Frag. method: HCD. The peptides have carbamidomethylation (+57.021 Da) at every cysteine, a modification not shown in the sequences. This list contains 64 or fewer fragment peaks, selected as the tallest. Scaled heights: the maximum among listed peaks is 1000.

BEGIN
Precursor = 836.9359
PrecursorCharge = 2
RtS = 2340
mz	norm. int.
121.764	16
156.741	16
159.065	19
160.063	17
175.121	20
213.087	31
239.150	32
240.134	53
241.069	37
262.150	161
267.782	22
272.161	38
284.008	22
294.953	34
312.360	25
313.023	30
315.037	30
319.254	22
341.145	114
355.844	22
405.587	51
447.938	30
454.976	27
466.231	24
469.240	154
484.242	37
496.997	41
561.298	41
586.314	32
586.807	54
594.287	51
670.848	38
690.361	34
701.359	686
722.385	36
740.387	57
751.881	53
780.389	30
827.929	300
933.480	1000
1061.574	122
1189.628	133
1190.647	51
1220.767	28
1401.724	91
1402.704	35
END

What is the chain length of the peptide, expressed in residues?
Length: 15 residues.

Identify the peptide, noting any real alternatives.
LGTPDQKPFQGLESR
Assignment confidence: very strong

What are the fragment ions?
y1 (175.121); internal-PD (213.087); y2 (262.150); b3 (272.161); internal-PDQ (341.145); b5-H2O (466.231); internal-PDQK (469.240); b5 (484.242); y5 (561.298); y10-H2O++ (586.314); y10-NH3++ (586.807); b6-H2O (594.287); y12++ (701.359); b7-H2O (722.385); b7 (740.387); y13++ (751.881); y14++ (780.389); parent-H2O++ (827.929); y8 (933.480); y9 (1061.574); y10 (1189.628); y12 (1401.724)

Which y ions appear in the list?
y1, y2, y5, y8, y9, y10, y12, y13 and y14.

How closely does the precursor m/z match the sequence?
The theoretical m/z is 836.9363, which gives an error of -0.5 ppm.

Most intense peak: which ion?
Ion: y8. m/z: 933.480. Corresponds to the last 8 residues (PFQGLESR), charge 1+.

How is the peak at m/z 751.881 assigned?
m/z 751.881 is identified as y13++, representing the last 13 residues (TPDQKPFQGLESR), charge 2+.